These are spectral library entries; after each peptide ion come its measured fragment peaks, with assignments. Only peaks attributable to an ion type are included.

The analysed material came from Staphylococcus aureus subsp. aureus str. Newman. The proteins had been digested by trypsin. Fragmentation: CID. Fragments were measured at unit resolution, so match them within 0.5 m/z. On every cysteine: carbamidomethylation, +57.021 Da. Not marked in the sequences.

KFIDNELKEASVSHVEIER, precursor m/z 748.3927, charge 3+
371.3 6 b3-H2O
389.4 5 b3
417.2 11 y3
504.3 24 b4
528.4 14 y9^2 or y4-H2O
546.4 33 y4
547.3 8 y4 iso1
559.6 9 b9^2
564.0 12 y10^2
595.0 7 b10^2
619.3 12 y16^3 or y11-H2O^2
628.5 10 y11^2 or y5-NH3
645.4 34 y5
646.5 10 y5 iso1
656.9 14 y17^3
692.5 13 y12^2
705.7 55 y18^3
730.4 18 b6-NH3
782.5 48 y6
783.6 14 y6 iso1
800.3 30 b14^2
843.5 5 b7-NH3
849.7 30 b15^2
860.5 14 b7
869.5 73 y7
870.7 97 y15^2
928.2 65 y16^2
968.6 14 y8
969.7 8 y8 iso1
984.9 100 y17^2
988.7 8 b8
1035.1 11 b18^2
1055.7 28 y9
1056.8 7 y9 iso1
1058.3 100 y18^2
1117.6 5 b9
1126.7 17 y10
1127.7 9 y10 iso1
1188.7 6 b10
1255.6 9 y11
1256.8 7 y11 iso1
1374.9 5 b12
Confidence: 99%

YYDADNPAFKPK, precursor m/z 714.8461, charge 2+
244.1 22 y2
299.1 45 a2
327.2 17 b2
354.3 28 y3-H2O
372.2 64 y3
442.2 36 b3
519.4 18 y4
551.9 68 y10^2
628.2 25 b5
633.5 52 y11^2
687.5 91 y6
705.9 83 prec-H2O^2
801.5 82 y7
802.5 18 y7 iso1
916.5 36 y8
987.6 43 y9
988.6 17 y9 iso1
1102.6 100 y10
1103.7 29 y10 iso1
1185.6 15 b10
Confidence: 99%

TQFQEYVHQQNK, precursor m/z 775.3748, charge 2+
230.1 12 b2
377.3 10 b3 or y6^2
499.3 14 y4-H2O
500.3 24 y4-NH3
517.3 24 y4
518.3 11 y4 iso1
587.3 9 y9^2
616.3 14 b5-H2O
637.3 13 y5-NH3
654.3 100 y5
655.4 20 y5 iso1
660.8 68 y10^2
753.4 87 y6
754.4 15 y6 iso1
766.3 74 prec-H2O^2
879.4 15 b7-NH3
896.4 8 b7
916.6 56 y7
917.6 17 y7 iso1
1033.5 45 b8
1034.5 20 b8 iso1
1045.5 51 y8
1046.6 23 y8 iso1
1161.6 18 b9
1162.6 9 b9 iso1
1173.6 33 y9
1174.6 19 y9 iso1
1289.7 23 b10
1320.7 54 y10
1321.7 22 y10 iso1
1375.8 8 a11
Confidence: 99%

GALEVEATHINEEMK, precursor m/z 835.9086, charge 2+
278.1 15 y2
371.3 12 b4
407.2 9 y3
599.2 12 b6
601.5 10 y10^2
650.5 80 y5
651.4 18 y5 iso1
715.5 34 y12^2
763.3 66 y6
807.5 10 y14^2
826.8 94 prec-H2O^2
900.4 77 y7
901.5 14 y7 iso1
908.4 29 b9
909.5 13 b9 iso1
1001.5 61 y8
1002.5 31 y8 iso1
1021.7 44 b10
1022.6 18 b10 iso1
1054.5 11 y9-H2O
1072.5 86 y9
1073.5 37 y9 iso1
1135.5 12 b11
1183.6 30 y10-H2O
1201.6 100 y10
1202.7 39 y10 iso1
1264.6 28 b12
1265.7 15 b12 iso1
1300.7 48 y11
1301.7 17 y11 iso1
1393.8 45 b13
1394.7 29 b13 iso1
1429.8 10 y12
Confidence: 99%